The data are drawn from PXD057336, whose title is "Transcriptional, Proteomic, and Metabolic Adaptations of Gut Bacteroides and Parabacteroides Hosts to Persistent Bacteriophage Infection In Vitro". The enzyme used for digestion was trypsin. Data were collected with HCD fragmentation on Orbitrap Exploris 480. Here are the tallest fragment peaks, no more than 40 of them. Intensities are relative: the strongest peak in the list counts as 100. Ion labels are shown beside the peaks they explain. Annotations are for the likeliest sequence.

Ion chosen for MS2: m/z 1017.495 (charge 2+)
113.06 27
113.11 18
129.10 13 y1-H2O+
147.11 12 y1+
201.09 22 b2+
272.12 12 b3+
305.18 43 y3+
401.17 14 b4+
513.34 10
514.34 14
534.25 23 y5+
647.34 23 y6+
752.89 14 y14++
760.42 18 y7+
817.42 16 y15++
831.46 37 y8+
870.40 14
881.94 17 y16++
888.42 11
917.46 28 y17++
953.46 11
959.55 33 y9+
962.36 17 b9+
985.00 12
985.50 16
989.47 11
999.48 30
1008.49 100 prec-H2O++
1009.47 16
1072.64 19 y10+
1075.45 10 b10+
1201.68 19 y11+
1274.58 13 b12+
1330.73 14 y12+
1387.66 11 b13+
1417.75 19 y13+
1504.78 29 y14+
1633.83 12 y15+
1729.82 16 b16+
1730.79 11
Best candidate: EAAEESSEEIKALLNDGTK
Estimated confidence: secure, 98%
Alternatives: none
Molecular formula: C84H140N22O36 | Bonds covered: 15 of 18 | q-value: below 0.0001 | Protein match: Cell division protein FtsZ (ftsZ, A0A412YLW5) | Stretches of unproven order: E1-A2, N15-D16, G17-T18